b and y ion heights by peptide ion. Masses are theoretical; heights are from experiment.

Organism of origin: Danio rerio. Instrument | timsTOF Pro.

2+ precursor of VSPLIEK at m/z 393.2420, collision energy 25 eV
<pre>
> 276.155 | 267 [y2]
> 389.239 | 732 [y3]
> 502.324 | 999 [y4]
> 599.376 | 422 [y5]
> 686.408 | 169 [y6]
</pre>

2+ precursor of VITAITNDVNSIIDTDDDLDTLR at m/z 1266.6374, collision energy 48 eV
<pre>
> 385.245 | 553 [b4]
> 389.251 | 553 [y3]
> 498.329 | 893 [b5]
> 504.278 | 191 [y4]
> 599.376 | 999 [b6]
> 617.362 | 213 [y5]
> 713.419 | 553 [b7]
> 927.515 | 276 [b9]
> 962.443 | 510 [y8]
> 1041.557 | 191 [b10]
> 1063.490 | 234 [y9]
> 1128.589 | 638 [b11]
> 1178.517 | 829 [y10]
> 1241.674 | 361 [b12]
> 1291.601 | 191 [y11]
> 1605.760 | 468 [y14]
</pre>

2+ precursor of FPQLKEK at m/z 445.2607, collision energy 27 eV
<pre>
> 276.155 | 271 [y2]
> 373.187 | 999 [b3]
> 404.250 | 516 [y3]
> 486.271 | 398 [b4]
> 517.334 | 692 [y4]
> 614.366 | 318 [b5]
> 742.446 | 390 [y6]
> 743.409 | 181 [b6]
</pre>

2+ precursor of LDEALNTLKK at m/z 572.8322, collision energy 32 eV
<pre>
> 229.118 | 195 [b2]
> 275.208 | 248 [y2]
> 358.161 | 347 [b3]
> 388.292 | 588 [y3]
> 429.198 | 163 [b4]
> 489.340 | 372 [y4]
> 542.282 | 99 [b5]
> 603.382 | 999 [y5]
> 716.466 | 397 [y6]
> 757.373 | 78 [b7]
> 787.504 | 379 [y7]
> 870.457 | 32 [b8]
> 916.546 | 347 [y8]
> 1031.573 | 638 [y9]
</pre>

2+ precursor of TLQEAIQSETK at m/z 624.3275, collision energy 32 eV
<pre>
> 215.139 | 483 [b2]
> 248.160 | 387 [y2]
> 343.198 | 666 [b3]
> 377.203 | 354 [y3]
> 464.235 | 902 [y4]
> 472.240 | 526 [b4]
> 543.277 | 537 [b5]
> 592.294 | 838 [y5]
> 656.361 | 236 [b6]
> 705.378 | 924 [y6]
> 776.415 | 559 [y7]
> 784.420 | 258 [b7]
> 905.457 | 999 [y8]
> 1000.495 | 376 [b9]
> 1033.516 | 784 [y9]
</pre>

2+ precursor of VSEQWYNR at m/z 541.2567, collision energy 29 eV
<pre>
> 289.162 | 428 [y2]
> 316.150 | 420 [b3]
> 444.209 | 252 [b4]
> 452.225 | 722 [y3]
> 630.288 | 395 [b5]
> 638.305 | 999 [y4]
> 766.363 | 336 [y5]
> 895.406 | 730 [y6]
> 982.438 | 168 [y7]
</pre>

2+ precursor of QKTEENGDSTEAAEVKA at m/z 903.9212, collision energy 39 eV
<pre>
> 218.150 | 960 [y2]
> 257.161 | 980 [b2]
> 317.218 | 672 [y3]
> 358.208 | 999 [b3]
> 446.261 | 423 [y4]
> 487.251 | 480 [b4]
> 517.298 | 903 [y5]
> 588.335 | 538 [y6]
> 616.294 | 173 [b5]
> 730.337 | 384 [b6]
> 902.385 | 500 [b8]
> 905.457 | 826 [y9]
> 989.417 | 269 [b9]
> 1191.549 | 749 [y12]
> 1320.591 | 403 [y13]
> 1550.682 | 192 [y15]
</pre>

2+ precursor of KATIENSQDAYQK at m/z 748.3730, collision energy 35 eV
<pre>
> 438.235 | 480 [y3]
> 509.272 | 493 [y4]
> 543.314 | 999 [b5]
> 624.299 | 531 [y5]
> 657.357 | 114 [b6]
> 744.389 | 114 [b7]
> 752.357 | 506 [y6]
> 839.389 | 240 [y7]
> 872.447 | 240 [b8]
> 953.432 | 506 [y8]
> 987.474 | 114 [b9]
> 1058.511 | 139 [b10]
> 1082.475 | 114 [y9]
> 1195.559 | 139 [y10]
> 1221.575 | 114 [b11]
</pre>